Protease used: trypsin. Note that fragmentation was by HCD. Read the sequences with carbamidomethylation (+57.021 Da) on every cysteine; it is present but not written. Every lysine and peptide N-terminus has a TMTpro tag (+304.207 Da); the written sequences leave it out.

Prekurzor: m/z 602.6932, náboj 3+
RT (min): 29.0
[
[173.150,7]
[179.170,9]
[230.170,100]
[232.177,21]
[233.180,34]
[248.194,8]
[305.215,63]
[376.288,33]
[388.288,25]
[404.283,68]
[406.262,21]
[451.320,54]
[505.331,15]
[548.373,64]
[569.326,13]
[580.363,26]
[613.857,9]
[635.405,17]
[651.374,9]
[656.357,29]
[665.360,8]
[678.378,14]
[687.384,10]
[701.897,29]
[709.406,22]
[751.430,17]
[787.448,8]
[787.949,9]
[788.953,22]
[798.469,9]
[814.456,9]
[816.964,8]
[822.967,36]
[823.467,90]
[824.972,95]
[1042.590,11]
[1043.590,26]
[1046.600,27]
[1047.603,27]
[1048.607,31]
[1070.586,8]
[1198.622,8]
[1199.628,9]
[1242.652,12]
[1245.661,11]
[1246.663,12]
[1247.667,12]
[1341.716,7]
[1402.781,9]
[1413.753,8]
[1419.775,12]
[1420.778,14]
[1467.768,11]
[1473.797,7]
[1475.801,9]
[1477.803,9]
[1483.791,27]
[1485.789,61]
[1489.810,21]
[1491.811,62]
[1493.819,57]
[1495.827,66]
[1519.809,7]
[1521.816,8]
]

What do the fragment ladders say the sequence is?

The neutral mass of the precursor (m/z 602.6932, 3+) is 1805.058 Da.

y ions: C-terminus first, starting mass water plus a proton (19.018):
y1 451.320: +432.302 = K(+304.21)
y2 580.363: +129.043 = E
y3 709.406: +129.043 = E
y? 1402.781: +693.375 = residues not identified by this step
From the final y ion to the whole peptide (MH+): 403.28 = V with the terminal +304.21

b series, read from the N-terminus, beginning at a proton (1.007):
b1 404.283: +403.276 = V with the terminal +304.21
b2 505.331: +101.048 = T
b3 665.360: +160.029 = C(+57.02)

The complement of y 709.406 lies 432.31 from b 665.360: K(+304.21)

The peptide that matches is VTCKEEK, with a calculated mass of 1805.054 Da.

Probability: 0.99
Peaks accounted for:
m/z 305.22: tag ion
m/z 376.29: a1
m/z 404.28: b1
m/z 451.32: y1
m/z 505.33: b2
m/z 580.36: y2
m/z 613.86: b5(2+)
m/z 651.37: y5(2+)
m/z 665.36: b3
m/z 678.38: b6(2+)
m/z 701.90: y6(2+)
m/z 709.41: y3
m/z 1402.78: y6